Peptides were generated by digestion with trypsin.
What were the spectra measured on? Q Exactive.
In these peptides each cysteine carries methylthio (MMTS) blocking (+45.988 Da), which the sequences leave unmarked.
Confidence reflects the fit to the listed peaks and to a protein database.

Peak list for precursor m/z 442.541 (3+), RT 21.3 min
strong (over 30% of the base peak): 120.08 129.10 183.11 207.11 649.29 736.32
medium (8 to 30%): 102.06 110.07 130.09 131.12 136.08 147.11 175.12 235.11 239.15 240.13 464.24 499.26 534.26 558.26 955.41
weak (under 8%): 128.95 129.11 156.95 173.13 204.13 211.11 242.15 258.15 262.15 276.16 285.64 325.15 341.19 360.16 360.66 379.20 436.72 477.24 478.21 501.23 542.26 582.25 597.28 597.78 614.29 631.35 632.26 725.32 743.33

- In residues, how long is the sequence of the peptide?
  The peptide is 11 residues long.

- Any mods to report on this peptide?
  Yes. The peptide carries the following: cyclisation to pyroglutamate on the N-terminus.

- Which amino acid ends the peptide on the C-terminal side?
  Residue: lysine (K).

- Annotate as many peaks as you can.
  147.11 y1+ +K, 276.16 y2+ +E, 464.24 y4+ +ST, 379.20 y6++ +RH, 436.72 y7++ +D, 501.23 y8++ +E, 558.26 y9++ +N, 211.11 b2+ +[Gln->pyro-Glu]-QV, 325.15 b3+ +N, 725.32 b6+ +EDR, 129.10 y1-H2O+, 130.09 y1-NH3+, 258.15 y2-H2O+, 183.11 a2+, 102.06 immonium E, 110.07 immonium H

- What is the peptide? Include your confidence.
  {"[Gln->pyro-Glu]-QVNEDRHSTEK": "confident"}

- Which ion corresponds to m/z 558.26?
  It is y9++ at m/z 558.26: the last 9 residues (NEDRHSTEK), charge 2+.